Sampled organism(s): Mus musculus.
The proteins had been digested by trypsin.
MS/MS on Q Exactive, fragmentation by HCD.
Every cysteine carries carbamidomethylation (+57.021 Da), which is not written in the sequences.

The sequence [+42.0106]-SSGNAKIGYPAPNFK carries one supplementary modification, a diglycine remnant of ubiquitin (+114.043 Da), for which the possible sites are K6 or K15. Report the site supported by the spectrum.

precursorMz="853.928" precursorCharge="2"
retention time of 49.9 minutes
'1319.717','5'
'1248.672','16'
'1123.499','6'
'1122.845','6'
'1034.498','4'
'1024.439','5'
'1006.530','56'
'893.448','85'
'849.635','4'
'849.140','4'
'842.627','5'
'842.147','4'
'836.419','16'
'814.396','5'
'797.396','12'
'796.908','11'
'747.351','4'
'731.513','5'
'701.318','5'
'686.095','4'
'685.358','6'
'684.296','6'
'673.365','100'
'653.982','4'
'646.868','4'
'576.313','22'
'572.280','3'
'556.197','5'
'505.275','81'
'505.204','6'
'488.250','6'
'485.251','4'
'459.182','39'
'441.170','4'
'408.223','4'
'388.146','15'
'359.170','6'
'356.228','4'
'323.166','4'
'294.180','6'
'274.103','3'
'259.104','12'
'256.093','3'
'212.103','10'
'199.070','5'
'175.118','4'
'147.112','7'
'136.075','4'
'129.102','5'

The modification is on K6: [+42.0106]-SSGNAK[+114.0429]IGYPAPNFK. The modification must be on K6, not on K15, to fit y4+ at 505.275, y6+ at 673.365 and y8+ at 893.448.

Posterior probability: 0.99
Assignments:
- y1-H2O+, 129.102
- imm(Y), 136.075
- y1+, 147.112
- b2-H2O+, 199.070
- int(PN), 212.103
- b3-H2O+, 256.093
- int(SGN), 259.104
- b3+, 274.103
- y2+, 294.180
- int(K[+114.0429]I), 356.228
- int(PNF), 359.170
- b4+, 388.146
- y3+, 408.223
- b5-H2O+, 441.170
- b5+, 459.182
- y4-NH3+, 488.250
- y4+, 505.275
- y5+, 576.313
- y6+, 673.365
- b6-NH3+, 684.296
- b6+, 701.318
- b7+, 814.396
- y8+, 893.448
- y9+, 1006.530
- y10+, 1248.672
- y11+, 1319.717